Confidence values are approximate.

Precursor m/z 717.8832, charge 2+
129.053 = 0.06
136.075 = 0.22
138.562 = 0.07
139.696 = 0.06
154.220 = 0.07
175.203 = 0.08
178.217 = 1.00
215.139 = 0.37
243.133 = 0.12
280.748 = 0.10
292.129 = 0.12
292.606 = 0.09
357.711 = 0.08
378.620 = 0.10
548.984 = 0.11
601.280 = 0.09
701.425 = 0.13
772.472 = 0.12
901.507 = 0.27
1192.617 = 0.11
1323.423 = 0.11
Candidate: EIYQEALK[+114.0429]QAK, probability 75% or EIYQEALKQAK[+114.0429], probability 15%
Same sequence; the site is what is uncertain.
Source protein: Tetratricopeptide repeat protein 19, mitochondrial (TTC19, Q6DKK2)
Organism: Homo sapiens
Neutral mass: 1433.752 Da
Ions assigned (first sequence): {"y5": 701.425, "y6": 772.472, "y7": 901.507, "y9": 1192.617, "b2": 243.133, "a2": 215.139, "Imm-Y": 136.075}

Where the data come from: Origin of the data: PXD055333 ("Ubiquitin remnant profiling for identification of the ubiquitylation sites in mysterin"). Biological source: Homo sapiens. The study maps ubiquitylation sites in the ubiquitin ligase mysterin by ubiquitin remnant (K-ε-GG) profiling. HEK293T cells transiently expressed FLAG-tagged wild-type mysterin or its RING finger, RZ finger, ATPase, or combined mutants, or an empty mock control, each in duplicate. Recorded for this sample: strain: HEK293T; material: cells; genotype: mysterin RING finger and RZ finger mutant (H4014N/H4509A) overexpression; extract: K-ε-GG ubiquitin remnant peptide enrichment. Proteolysis: trypsin. Measured on Orbitrap Fusion Lumos (HCD).